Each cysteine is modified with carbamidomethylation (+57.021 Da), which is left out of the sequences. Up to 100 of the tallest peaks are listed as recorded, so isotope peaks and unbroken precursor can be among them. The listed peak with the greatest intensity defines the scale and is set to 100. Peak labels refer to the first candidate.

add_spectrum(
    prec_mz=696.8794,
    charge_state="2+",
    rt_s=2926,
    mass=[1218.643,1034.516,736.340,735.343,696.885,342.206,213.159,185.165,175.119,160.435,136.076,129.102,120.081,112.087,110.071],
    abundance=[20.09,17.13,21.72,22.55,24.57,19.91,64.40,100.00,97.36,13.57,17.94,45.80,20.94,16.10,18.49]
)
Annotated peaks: y1+ +R 175.119, b2+ +VL 213.159, b3+ +E 342.206, b10+ 1218.643, y8-NH3+ 1034.516, a2+ 185.165, Imm-R-NH3 112.087, Imm-F 120.081
Putative peptide: VLEFEETLTRR, probability 90%
Modified residues: none
Share of listed intensity explained: 68%
Bond coverage: 3 of 10
Observed mass: 1391.744 Da
Order not fixed by the main ion series: V1-L2, F4-R10

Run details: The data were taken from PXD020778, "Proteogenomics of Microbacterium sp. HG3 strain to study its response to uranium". This sample is of Microbacterium sp. origin. Sample details: strain: HG3. The protease used was trypsin. MS instrument: Q Exactive HF.